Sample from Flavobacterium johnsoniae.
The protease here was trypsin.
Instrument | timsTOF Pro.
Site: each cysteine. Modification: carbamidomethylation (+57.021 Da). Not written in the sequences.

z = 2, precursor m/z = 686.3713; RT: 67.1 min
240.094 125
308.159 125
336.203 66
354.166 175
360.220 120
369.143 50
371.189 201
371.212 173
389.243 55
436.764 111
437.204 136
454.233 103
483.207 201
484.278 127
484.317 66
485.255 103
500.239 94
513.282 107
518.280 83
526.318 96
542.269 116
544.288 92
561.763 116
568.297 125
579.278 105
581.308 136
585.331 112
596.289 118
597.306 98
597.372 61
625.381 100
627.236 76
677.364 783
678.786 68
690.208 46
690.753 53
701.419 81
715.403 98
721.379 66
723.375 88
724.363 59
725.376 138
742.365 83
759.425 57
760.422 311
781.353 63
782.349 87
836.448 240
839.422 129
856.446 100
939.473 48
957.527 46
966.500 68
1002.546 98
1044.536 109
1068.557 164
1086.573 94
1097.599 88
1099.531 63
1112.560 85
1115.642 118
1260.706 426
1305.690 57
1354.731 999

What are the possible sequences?
QELEIQLEELK
Confidence: 0.99

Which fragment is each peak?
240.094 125 b2-H2O
308.159 125 ?
336.203 66 ?
354.166 175 b3-NH3
360.220 120 ?
369.143 50 ?
371.189 201 b3
371.212 173 y6-H2O²⁺
389.243 55 y3
436.764 111 y7²⁺
437.204 136 ?
454.233 103 ?
483.207 201 b4-NH3
484.278 127 int LEIQ
484.317 66 ?
485.255 103 ?
500.239 94 b4
513.282 107 ?
518.280 83 y4
526.318 96 ?
542.269 116 ?
544.288 92 ?
561.763 116 ?
568.297 125 ?
579.278 105 ?
581.308 136 ?
585.331 112 ?
596.289 118 b5-NH3
597.306 98 ?
597.372 61 ?
625.381 100 ?
627.236 76 ?
677.364 783 parent-H2O²⁺
678.786 68 ?
690.208 46 ?
690.753 53 ?
701.419 81 ?
715.403 98 ?
721.379 66 ?
723.375 88 b6-H2O
724.363 59 b6-NH3
725.376 138 ?
742.365 83 ?
759.425 57 y6
760.422 311 ?
781.353 63 ?
782.349 87 ?
836.448 240 b7-H2O
839.422 129 ?
856.446 100 ?
939.473 48 ?
957.527 46 ?
966.500 68 b8-NH3
1002.546 98 ?
1044.536 109 ?
1068.557 164 ?
1086.573 94 ?
1097.599 88 y9-NH3
1099.531 63 ?
1112.560 85 b9
1115.642 118 ?
1260.706 426 ?
1305.690 57 ?
1354.731 999 ?

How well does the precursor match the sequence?
-0.9 ppm, based on a calculated m/z of 686.3719.

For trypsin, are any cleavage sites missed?
The peptide contains none.

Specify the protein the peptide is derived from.
Topoisomerase-4 subunit A (SAMN05444388_105220, A0A1M5P390), residues 386 to 396 (other genes whose proteins hold it: 1).